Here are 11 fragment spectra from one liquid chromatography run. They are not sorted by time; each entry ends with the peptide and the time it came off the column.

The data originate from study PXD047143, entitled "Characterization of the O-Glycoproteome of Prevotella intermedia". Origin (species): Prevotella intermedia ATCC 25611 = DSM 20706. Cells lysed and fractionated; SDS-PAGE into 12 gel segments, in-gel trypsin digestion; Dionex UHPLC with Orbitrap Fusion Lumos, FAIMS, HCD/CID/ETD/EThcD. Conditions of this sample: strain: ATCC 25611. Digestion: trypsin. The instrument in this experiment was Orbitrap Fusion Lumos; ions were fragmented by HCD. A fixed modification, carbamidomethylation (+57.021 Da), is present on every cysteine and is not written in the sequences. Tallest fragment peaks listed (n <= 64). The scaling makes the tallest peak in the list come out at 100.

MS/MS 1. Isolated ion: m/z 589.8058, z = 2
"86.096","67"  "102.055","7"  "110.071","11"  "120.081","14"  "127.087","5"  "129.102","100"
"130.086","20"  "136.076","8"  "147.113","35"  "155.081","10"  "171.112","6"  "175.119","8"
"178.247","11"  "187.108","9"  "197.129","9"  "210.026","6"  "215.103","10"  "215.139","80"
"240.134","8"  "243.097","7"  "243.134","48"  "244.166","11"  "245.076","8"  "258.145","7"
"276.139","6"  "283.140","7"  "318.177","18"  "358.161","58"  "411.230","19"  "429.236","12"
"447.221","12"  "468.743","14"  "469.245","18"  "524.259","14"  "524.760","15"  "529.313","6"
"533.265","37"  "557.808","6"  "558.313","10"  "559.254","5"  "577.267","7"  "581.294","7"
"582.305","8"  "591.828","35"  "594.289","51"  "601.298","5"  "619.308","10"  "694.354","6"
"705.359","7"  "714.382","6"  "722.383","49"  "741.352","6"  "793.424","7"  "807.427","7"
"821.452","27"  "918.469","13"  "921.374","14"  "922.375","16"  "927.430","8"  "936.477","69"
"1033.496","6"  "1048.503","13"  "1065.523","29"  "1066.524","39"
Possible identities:
* IEDVKFEGNK | 0.99
Fragment ions:
* 147.113 = y1
* 318.177 = y3
* 447.221 = y4
* 594.289 = y5
* 722.383 = y6
* 821.452 = y7
* 411.230 = y7++
* 936.477 = y8
* 468.743 = y8++
* 1065.523 = y9
* 533.265 = y9++
* 243.134 = b2
* 358.161 = b3
* 129.102 = y1-H2O
* 130.086 = y1-NH3
* 577.267 = y5-NH3
* 705.359 = y6-NH3
* 1048.503 = y9-NH3
* 524.259 = y9-H2O++
* 714.382 = b6-H2O
* 215.139 = a2
* 581.294 = parent-NH3++
* 187.108 = internal DV-CO
* 215.103 = internal DV
* 245.076 = internal ED
* 86.096 = L/I immonium
* 102.055 = E immonium
* 120.081 = F immonium
* 524.760 = y9-H2O++ iso1
Retention time: 22.9 min

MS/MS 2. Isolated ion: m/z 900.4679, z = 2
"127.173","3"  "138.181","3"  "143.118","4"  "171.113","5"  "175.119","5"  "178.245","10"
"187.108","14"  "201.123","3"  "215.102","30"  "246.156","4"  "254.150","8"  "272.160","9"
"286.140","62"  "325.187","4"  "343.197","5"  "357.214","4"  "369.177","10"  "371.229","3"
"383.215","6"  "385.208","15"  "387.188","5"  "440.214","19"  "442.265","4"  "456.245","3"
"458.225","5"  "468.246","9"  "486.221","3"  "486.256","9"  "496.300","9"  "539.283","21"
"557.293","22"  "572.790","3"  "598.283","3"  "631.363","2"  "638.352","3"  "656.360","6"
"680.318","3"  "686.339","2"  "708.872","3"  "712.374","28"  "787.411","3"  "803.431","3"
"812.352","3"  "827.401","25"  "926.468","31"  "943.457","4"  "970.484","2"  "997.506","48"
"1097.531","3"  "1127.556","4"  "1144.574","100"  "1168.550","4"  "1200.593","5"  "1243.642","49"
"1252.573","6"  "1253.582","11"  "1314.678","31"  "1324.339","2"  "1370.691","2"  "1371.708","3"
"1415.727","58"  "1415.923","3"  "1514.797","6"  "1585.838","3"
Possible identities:
* DVAVTAVFAVDSELHAR | 0.99
Fragment ions:
* 175.119 = y1
* 246.156 = y2
* 383.215 = y3
* 496.300 = y4
* 712.374 = y6
* 827.401 = y7
* 926.468 = y8
* 997.506 = y9
* 1144.574 = y10
* 572.790 = y10++
* 1243.642 = y11
* 1314.678 = y12
* 1415.727 = y13
* 1514.797 = y14
* 1585.838 = y15
* 215.102 = b2
* 286.140 = b3
* 385.208 = b4
* 486.256 = b5
* 557.293 = b6
* 656.360 = b7
* 803.431 = b8
* 1127.556 = y10-NH3
* 468.246 = b5-H2O
* 539.283 = b6-H2O
* 638.352 = b7-H2O
* 187.108 = a2
* 357.214 = a4
* 143.118 = internal VA-CO
* 171.113 = internal VA
* 201.123 = internal VT
* 254.150 = internal AVT-H2O
* 272.160 = internal AVT
* 343.197 = internal AVTA
* 371.229 = internal VAVT
Retention time: 46.8 min

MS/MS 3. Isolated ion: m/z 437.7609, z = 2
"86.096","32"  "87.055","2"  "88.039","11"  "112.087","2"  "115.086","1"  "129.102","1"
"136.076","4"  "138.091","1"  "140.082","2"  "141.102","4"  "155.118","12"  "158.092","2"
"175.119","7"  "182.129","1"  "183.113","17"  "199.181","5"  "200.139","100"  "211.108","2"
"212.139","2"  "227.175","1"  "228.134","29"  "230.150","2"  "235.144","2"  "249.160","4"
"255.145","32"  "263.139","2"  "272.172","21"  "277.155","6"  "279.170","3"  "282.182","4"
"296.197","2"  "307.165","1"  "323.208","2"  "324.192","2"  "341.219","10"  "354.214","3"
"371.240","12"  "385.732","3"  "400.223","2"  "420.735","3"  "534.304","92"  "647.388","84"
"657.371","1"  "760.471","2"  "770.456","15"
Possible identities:
* NLIYVPR | 0.99
Fragment ions:
* 175.119 = y1
* 272.172 = y2
* 371.240 = y3
* 534.304 = y4
* 647.388 = y5
* 760.471 = y6
* 228.134 = b2
* 341.219 = b3
* 158.092 = y1-NH3
* 255.145 = y2-NH3
* 354.214 = y3-NH3
* 211.108 = b2-NH3
* 323.208 = b3-H2O
* 87.055 = a1
* 200.139 = a2
* 199.181 = internal LI-CO
* 227.175 = internal LI
* 235.144 = internal YV-CO
* 249.160 = internal IY-CO
* 263.139 = internal YV
* 277.155 = internal IY
* 86.096 = L/I immonium
* 112.087 = R-NH3 immonium
* 136.076 = Y immonium
Retention time: 32.9 min

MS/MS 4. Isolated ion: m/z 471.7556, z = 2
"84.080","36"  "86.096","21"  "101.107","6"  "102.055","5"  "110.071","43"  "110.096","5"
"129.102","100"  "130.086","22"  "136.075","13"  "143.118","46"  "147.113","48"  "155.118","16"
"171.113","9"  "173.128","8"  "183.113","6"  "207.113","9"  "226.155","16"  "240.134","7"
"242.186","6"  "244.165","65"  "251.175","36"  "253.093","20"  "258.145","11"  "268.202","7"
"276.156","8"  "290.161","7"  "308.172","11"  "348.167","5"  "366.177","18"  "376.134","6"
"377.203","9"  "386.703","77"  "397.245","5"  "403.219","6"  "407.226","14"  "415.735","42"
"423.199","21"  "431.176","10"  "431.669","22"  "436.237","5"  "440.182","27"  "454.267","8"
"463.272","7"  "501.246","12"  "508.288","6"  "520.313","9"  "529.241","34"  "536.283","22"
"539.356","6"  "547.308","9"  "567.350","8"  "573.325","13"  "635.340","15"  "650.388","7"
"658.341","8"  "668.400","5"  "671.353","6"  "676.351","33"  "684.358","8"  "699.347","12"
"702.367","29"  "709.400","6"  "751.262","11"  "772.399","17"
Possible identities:
* AVHDLYPK | 0.99
Fragment ions:
* 147.113 = y1
* 244.165 = y2
* 407.226 = y3
* 520.313 = y4
* 635.340 = y5
* 772.399 = y6
* 386.703 = y6++
* 436.237 = y7++
* 171.113 = b2
* 308.172 = b3
* 423.199 = b4
* 536.283 = b5
* 699.347 = b6
* 129.102 = y1-H2O
* 130.086 = y1-NH3
* 226.155 = y2-H2O
* 290.161 = b3-H2O
* 143.118 = a2
* 508.288 = a5
* 671.353 = a6
* 253.093 = internal HD
* 366.177 = internal HDL
* 529.241 = internal HDLY
* 84.080 = K-NH3 immonium
* 86.096 = L/I immonium
* 101.107 = K immonium
* 110.071 = H immonium
* 136.075 = Y immonium
Retention time: 22.2 min

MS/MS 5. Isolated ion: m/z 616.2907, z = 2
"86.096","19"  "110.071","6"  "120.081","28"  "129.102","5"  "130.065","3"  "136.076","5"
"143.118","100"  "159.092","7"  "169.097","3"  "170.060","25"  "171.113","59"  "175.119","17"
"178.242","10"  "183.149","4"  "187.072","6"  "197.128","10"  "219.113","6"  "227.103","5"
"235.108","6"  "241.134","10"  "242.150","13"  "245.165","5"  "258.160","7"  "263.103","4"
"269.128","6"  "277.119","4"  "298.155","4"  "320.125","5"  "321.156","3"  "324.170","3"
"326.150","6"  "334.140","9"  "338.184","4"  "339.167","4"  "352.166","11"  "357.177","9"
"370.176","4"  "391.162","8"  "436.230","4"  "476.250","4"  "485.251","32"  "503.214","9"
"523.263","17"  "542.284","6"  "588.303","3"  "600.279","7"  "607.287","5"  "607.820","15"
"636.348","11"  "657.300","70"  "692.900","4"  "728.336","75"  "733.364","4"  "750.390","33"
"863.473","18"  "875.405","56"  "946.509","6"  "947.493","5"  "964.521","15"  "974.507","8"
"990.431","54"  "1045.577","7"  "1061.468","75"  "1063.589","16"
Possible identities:
* GIADFAGDFYR | 0.99
Fragment ions:
* 175.119 = y1
* 338.184 = y2
* 485.251 = y3
* 600.279 = y4
* 657.300 = y5
* 728.336 = y6
* 875.405 = y7
* 990.431 = y8
* 1061.468 = y9
* 171.113 = b2
* 242.150 = b3
* 357.177 = b4
* 321.156 = y2-NH3
* 339.167 = b4-H2O
* 143.118 = a2
* 607.287 = parent-H2O++
* 187.072 = internal AD
* 219.113 = internal FA
* 235.108 = internal DF-CO
* 263.103 = internal DF
* 320.125 = internal GDF
* 334.140 = internal ADF
* 391.162 = internal DFAG
* 86.096 = L/I immonium
* 120.081 = F immonium
* 136.076 = Y immonium
Retention time: 45.0 min

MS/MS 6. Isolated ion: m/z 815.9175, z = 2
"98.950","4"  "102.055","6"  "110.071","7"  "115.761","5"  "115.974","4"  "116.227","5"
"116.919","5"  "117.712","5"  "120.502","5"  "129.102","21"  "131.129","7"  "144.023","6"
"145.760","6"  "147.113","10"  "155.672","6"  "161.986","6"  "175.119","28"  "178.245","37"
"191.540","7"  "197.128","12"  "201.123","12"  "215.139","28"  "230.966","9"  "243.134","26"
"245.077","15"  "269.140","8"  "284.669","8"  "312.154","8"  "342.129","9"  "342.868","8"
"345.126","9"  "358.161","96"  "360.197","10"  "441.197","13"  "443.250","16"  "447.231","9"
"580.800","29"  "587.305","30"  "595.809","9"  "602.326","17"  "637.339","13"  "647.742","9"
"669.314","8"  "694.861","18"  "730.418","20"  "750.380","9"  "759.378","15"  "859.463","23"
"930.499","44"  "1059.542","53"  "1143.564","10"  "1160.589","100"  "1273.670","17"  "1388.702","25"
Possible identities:
* LEDITEAEKNEIAR | 0.99
Fragment ions:
* 175.119 = y1
* 602.326 = y5
* 730.418 = y6
* 859.463 = y7
* 930.499 = y8
* 1059.542 = y9
* 1160.589 = y10
* 580.800 = y10++
* 1273.670 = y11
* 637.339 = y11++
* 1388.702 = y12
* 694.861 = y12++
* 759.378 = y13++
* 243.134 = b2
* 358.161 = b3
* 215.139 = a2
* 245.077 = internal ED
* 102.055 = E immonium
Retention time: 29.5 min

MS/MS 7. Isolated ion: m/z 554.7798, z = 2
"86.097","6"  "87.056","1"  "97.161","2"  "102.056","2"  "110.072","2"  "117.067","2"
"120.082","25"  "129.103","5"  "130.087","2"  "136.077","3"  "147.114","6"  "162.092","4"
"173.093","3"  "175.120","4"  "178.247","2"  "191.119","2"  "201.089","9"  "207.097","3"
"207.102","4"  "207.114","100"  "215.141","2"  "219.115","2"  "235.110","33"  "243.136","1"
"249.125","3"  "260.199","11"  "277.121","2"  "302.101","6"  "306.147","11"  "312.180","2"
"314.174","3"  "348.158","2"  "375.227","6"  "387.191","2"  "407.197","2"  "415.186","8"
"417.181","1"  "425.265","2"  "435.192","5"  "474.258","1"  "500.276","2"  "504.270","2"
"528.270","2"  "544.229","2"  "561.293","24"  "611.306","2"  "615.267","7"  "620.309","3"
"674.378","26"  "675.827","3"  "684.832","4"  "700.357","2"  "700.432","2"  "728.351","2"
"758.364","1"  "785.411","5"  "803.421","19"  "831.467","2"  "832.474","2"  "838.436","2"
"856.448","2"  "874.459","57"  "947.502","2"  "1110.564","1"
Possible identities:
* SFAELGEDIK | 0.99
Fragment ions:
* 147.114 = y1
* 260.199 = y2
* 375.227 = y3
* 504.270 = y4
* 561.293 = y5
* 674.378 = y6
* 803.421 = y7
* 874.459 = y8
* 235.110 = b2
* 306.147 = b3
* 435.192 = b4
* 129.103 = y1-H2O
* 130.087 = y1-NH3
* 785.411 = y7-H2O
* 856.448 = y8-H2O
* 417.181 = b4-H2O
* 207.114 = a2
* 407.197 = a4
* 173.093 = internal AE-CO
* 191.119 = internal FA-CO
* 201.089 = internal AE
* 215.141 = internal EL-CO
* 219.115 = internal FA
* 243.136 = internal EL
* 302.101 = internal GED
* 314.174 = internal AEL
* 348.158 = internal FAE
* 415.186 = internal LGED
* 86.097 = L/I immonium
* 102.056 = E immonium
* 120.082 = F immonium
Retention time: 35.4 min

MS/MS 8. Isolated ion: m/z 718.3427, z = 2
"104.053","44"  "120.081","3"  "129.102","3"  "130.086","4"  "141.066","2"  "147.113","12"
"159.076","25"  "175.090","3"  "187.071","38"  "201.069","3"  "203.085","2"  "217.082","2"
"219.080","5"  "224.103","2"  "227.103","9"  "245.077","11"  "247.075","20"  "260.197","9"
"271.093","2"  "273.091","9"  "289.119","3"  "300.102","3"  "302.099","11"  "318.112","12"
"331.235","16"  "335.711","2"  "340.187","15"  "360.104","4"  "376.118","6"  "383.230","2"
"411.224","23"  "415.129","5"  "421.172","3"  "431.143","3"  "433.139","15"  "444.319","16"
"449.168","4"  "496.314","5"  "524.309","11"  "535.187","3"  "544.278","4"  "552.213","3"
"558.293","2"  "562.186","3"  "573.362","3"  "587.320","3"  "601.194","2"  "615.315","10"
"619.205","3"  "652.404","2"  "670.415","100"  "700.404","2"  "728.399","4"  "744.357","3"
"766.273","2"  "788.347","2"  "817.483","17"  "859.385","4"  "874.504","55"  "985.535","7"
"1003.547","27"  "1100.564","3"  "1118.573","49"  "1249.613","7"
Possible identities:
* DAMDEGFPELAIK | 0.99
Fragment ions:
* 147.113 = y1
* 260.197 = y2
* 331.235 = y3
* 444.319 = y4
* 573.362 = y5
* 670.415 = y6
* 335.711 = y6++
* 817.483 = y7
* 874.504 = y8
* 1003.547 = y9
* 1118.573 = y10
* 1249.613 = y11
* 187.071 = b2
* 318.112 = b3
* 433.139 = b4
* 562.186 = b5
* 619.205 = b6
* 766.273 = b7
* 129.102 = y1-H2O
* 130.086 = y1-NH3
* 652.404 = y6-H2O
* 985.535 = y9-H2O
* 1100.564 = y10-H2O
* 300.102 = b3-H2O
* 415.129 = b4-H2O
* 601.194 = b6-H2O
* 159.076 = a2
* 175.090 = internal AM-CO
* 203.085 = internal AM
* 217.082 = internal DE-CO
* 219.080 = internal MD-CO
* 227.103 = internal PE
* 245.077 = internal DE
* 247.075 = internal MD
* 302.099 = internal DEG
* 340.187 = internal PEL
* 376.118 = internal MDE
* 411.224 = internal PELA
* 449.168 = internal DEGF
* 524.309 = internal PELAI
* 104.053 = M immonium
* 120.081 = F immonium
Retention time: 47.8 min

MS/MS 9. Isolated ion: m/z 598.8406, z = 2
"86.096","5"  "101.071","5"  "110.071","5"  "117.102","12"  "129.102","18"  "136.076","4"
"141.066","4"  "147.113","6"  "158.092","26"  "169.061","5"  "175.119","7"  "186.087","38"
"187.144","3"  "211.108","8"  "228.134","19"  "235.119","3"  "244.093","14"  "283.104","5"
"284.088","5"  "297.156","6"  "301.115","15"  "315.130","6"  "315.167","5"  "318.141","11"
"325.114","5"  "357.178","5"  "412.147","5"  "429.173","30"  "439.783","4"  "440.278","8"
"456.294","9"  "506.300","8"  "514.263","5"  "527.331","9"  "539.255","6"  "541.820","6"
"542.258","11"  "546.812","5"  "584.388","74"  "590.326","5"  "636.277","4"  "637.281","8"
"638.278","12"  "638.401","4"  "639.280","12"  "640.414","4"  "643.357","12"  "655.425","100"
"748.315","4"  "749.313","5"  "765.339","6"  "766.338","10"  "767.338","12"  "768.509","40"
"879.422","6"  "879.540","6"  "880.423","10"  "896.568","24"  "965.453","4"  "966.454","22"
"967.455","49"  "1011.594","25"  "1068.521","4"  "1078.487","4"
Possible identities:
* NADQIAPALRK | 0.99
Fragment ions:
* 147.113 = y1
* 584.388 = y5
* 655.425 = y6
* 768.509 = y7
* 896.568 = y8
* 1011.594 = y9
* 506.300 = y9++
* 541.820 = y10++
* 186.087 = b2
* 301.115 = b3
* 429.173 = b4
* 542.258 = b5
* 129.102 = y1-H2O
* 638.401 = y6-NH3
* 879.540 = y8-NH3
* 440.278 = y8-NH3++
* 169.061 = b2-NH3
* 283.104 = b3-H2O
* 284.088 = b3-NH3
* 412.147 = b4-NH3
* 158.092 = a2
* 514.263 = a5
* 590.326 = parent-NH3++
* 244.093 = internal DQ
* 315.130 = internal ADQ
* 357.178 = internal DQI
* 86.096 = L/I immonium
* 101.071 = Q immonium
Retention time: 23.4 min

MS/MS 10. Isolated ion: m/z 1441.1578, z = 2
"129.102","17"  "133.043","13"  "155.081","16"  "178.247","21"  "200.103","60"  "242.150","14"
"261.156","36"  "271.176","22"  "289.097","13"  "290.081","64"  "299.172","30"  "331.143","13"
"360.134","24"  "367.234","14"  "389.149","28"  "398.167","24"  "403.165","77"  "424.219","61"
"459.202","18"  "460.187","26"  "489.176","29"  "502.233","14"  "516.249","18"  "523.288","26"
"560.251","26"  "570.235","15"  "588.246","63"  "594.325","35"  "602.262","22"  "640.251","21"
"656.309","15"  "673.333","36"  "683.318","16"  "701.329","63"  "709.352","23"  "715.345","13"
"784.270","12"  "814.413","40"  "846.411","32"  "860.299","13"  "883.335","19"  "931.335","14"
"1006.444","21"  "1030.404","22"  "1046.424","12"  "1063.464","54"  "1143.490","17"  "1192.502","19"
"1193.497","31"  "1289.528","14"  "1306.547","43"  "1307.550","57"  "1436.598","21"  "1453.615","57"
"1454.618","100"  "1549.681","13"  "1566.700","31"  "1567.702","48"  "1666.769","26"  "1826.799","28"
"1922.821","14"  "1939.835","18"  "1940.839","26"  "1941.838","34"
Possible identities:
* GAAVCEILQNCVIFNEGCHDAVYNK | 0.99
Fragment ions:
* 261.156 = y2
* 424.219 = y3
* 523.288 = y4
* 594.325 = y5
* 709.352 = y6
* 846.411 = y7
* 1006.444 = y8
* 1063.464 = y9
* 1192.502 = y10
* 1306.547 = y11
* 1453.615 = y12
* 1566.700 = y13
* 1939.835 = y16
* 200.103 = b3
* 299.172 = b4
* 459.202 = b5
* 588.246 = b6
* 701.329 = b7
* 814.413 = b8
* 129.102 = y1-H2O
* 1289.528 = y11-NH3
* 1436.598 = y12-NH3
* 1549.681 = y13-NH3
* 1922.821 = y16-NH3
* 570.235 = b6-H2O
* 683.318 = b7-H2O
* 271.176 = a4
* 560.251 = a6
* 673.333 = a7
* 242.150 = internal LQ
* 290.081 = internal CE
* 331.143 = internal AVC
* 389.149 = internal VCE
* 403.165 = internal CEI
* 460.187 = internal AVCE
* 502.233 = internal VCEI
* 516.249 = internal CEIL
* 133.043 = C(cam) immonium
* 1307.550 = y11 iso1
* 1454.618 = y12 iso1
* 1567.702 = y13 iso1
* 1940.839 = y16 iso1
* 1941.838 = y16 iso2
Retention time: 44.5 min

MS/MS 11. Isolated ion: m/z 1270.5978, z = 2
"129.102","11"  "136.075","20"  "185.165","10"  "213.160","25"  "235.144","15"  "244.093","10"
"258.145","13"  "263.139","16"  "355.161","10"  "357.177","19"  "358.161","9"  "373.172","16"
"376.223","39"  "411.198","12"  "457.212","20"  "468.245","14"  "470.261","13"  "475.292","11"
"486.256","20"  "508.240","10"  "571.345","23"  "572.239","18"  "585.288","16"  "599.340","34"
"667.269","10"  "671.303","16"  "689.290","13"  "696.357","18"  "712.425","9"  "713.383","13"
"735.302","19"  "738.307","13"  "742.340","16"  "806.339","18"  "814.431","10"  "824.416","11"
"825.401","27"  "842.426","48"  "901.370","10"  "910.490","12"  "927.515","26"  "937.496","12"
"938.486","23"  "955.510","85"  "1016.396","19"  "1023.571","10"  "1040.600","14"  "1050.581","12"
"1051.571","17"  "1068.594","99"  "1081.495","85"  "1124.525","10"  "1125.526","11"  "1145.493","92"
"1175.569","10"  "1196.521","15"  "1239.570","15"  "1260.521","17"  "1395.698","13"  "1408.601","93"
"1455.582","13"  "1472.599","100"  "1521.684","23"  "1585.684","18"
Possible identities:
* KEDLLNEIIPDDPNQAYDM[Oxidation]YK | 0.99
Fragment ions:
* 457.212 = y3
* 572.239 = y4
* 735.302 = y5
* 806.339 = y6
* 1145.493 = y9
* 1260.521 = y10
* 1472.599 = y12
* 1585.684 = y13
* 258.145 = b2
* 373.172 = b3
* 486.256 = b4
* 599.340 = b5
* 713.383 = b6
* 842.426 = b7
* 955.510 = b8
* 1068.594 = b9
* 1395.698 = b12
* 129.102 = y1-H2O
* 508.240 = y4-CH4SO
* 671.303 = y5-CH4SO
* 742.340 = y6-CH4SO
* 1081.495 = y9-CH4SO
* 1196.521 = y10-CH4SO
* 1408.601 = y12-CH4SO
* 1455.582 = y12-NH3
* 1521.684 = y13-CH4SO
* 355.161 = b3-H2O
* 468.245 = b4-H2O
* 696.357 = b6-NH3
* 824.416 = b7-H2O
* 825.401 = b7-NH3
* 937.496 = b8-H2O
* 938.486 = b8-NH3
* 1050.581 = b9-H2O
* 1051.571 = b9-NH3
* 571.345 = a5
* 814.431 = a7
* 927.515 = a8
* 1040.600 = a9
* 244.093 = internal NE
* 357.177 = internal LNE
* 358.161 = internal EDL
* 411.198 = internal PNQA
* 470.261 = internal LLNE
* 667.269 = internal PDDPNQ
* 689.290 = internal PNQAYD
* 136.075 = Y immonium
Retention time: 45.6 min